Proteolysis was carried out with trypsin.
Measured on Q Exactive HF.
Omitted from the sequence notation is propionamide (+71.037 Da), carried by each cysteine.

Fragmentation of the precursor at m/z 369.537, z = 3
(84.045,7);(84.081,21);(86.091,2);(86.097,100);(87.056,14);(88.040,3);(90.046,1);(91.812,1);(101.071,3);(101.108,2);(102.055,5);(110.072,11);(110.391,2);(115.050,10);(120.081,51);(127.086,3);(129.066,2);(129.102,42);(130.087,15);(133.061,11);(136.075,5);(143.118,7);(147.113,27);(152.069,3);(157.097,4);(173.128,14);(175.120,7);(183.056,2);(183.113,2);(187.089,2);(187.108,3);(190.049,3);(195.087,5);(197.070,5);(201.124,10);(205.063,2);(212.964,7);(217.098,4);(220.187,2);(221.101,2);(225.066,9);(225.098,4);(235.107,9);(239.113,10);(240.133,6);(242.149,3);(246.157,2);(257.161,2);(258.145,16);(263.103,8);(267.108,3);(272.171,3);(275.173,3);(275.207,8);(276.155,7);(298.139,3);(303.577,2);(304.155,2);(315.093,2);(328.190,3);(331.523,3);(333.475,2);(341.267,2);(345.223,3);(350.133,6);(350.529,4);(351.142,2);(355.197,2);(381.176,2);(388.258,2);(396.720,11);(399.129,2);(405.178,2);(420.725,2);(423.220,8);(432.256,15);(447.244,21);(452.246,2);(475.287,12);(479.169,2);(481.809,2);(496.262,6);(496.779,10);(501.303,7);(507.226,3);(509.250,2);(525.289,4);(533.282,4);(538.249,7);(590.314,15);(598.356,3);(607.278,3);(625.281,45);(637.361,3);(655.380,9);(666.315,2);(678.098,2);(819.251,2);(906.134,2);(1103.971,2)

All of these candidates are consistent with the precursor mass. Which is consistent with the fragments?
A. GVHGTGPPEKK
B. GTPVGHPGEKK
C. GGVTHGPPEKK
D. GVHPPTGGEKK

Candidate C. Matches among the b and y ions: 9 for A, 4 for B, 12 for C and 4 for D.

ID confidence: very strong, 99%
Fragment annotation: imm. E-H2O = 84.045; imm. K-NH3 = 84.081; a2 = 87.056; imm. K = 101.108; imm. E = 102.055; imm. H = 110.072; b2 = 115.050; y1-H2O = 129.102; y1-NH3 = 130.087; y1 = 147.113; GVT-H2O internal = 240.133; y4-H2O++ = 242.149; GVT internal = 258.145; y2 = 275.207; y6++ = 328.190; y9+++ = 331.523; y10+++ = 350.529; PEK internal = 355.197; GPPE internal = 381.176; y7++ = 396.720; y8++ = 447.244; PPEK internal = 452.246; y9++ = 496.779; y4 = 501.303; b6 = 509.250; y10++ = 525.289; y5 = 598.356; y6-H2O = 637.361; y6 = 655.380